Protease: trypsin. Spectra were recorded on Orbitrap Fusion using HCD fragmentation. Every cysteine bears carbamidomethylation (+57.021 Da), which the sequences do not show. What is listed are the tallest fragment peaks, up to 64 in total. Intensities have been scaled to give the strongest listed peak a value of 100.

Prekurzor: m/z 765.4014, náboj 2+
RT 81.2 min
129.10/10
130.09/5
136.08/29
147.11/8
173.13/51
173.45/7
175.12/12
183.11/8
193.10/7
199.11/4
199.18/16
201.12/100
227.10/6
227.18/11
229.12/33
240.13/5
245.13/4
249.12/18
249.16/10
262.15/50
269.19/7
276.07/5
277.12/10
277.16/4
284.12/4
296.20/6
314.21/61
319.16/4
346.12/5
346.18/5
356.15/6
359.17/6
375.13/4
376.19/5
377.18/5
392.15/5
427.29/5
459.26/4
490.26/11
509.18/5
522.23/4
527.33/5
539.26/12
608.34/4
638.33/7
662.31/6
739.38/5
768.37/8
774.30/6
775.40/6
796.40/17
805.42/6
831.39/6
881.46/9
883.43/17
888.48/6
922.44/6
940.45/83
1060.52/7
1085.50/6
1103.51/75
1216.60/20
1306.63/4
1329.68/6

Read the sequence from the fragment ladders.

The precursor, m/z 765.4014 with charge state 2+, has neutral mass 1528.788 Da.

y series from the C-terminal end, starting value H2O + H+ (19.018):
y1 175.12: +156.10 = R
y2 262.15: +87.03 = S
y3 376.19: +114.04 = N
y4 539.26: +163.07 = Y
y5 638.33: +99.07 = V
y6 739.38: +101.05 = T
y7 796.40: +57.02 = G
y8 883.43: +87.03 = S
y9 940.45: +57.02 = G
y10 1103.51: +163.06 = Y
y11 1216.60: +113.09 = L/I
y12 1329.68: +113.08 = L/I
From the final y ion to the full peptide (MH+): 200.12 = perhaps L/I + S, or T + V (order unknown)

b series (read from the N-terminus; start 1.007, a proton):
b2 201.12: +200.11 = perhaps L/I + S, or T + V (order unknown)
b3 314.21: +113.09 = L/I
b4 427.29: +113.08 = L/I

What the steps support is [gap 200.11]LLYGSGTVYNSR; they leave the rest open. Read L as L or I.

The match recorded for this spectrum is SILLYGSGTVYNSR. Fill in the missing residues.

200.11: SI, 200.116 by calculation
Calculated mass 1528.789 Da; observed 1528.788 Da.

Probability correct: 0.99
Peaks accounted for:
  136.08 immonium Y
  173.13 a2
  175.12 y1
  183.11 b2-H2O
  199.18 int(IL-CO)
  201.12 b2
  227.18 int(IL)
  245.13 y2-NH3
  249.16 int(LY-CO)
  262.15 y2
  277.16 int(LY)
  296.20 b3-H2O
  314.21 b3
  359.17 y3-NH3
  376.19 y3
  377.18 int(VYN)
  427.29 b4
  522.23 y4-NH3
  539.26 y4
  638.33 y5
  739.38 y6
  796.40 y7
  883.43 y8
  922.44 y9-H2O
  940.45 y9
  1085.50 y10-H2O
  1103.51 y10
  1216.60 y11
  1329.68 y12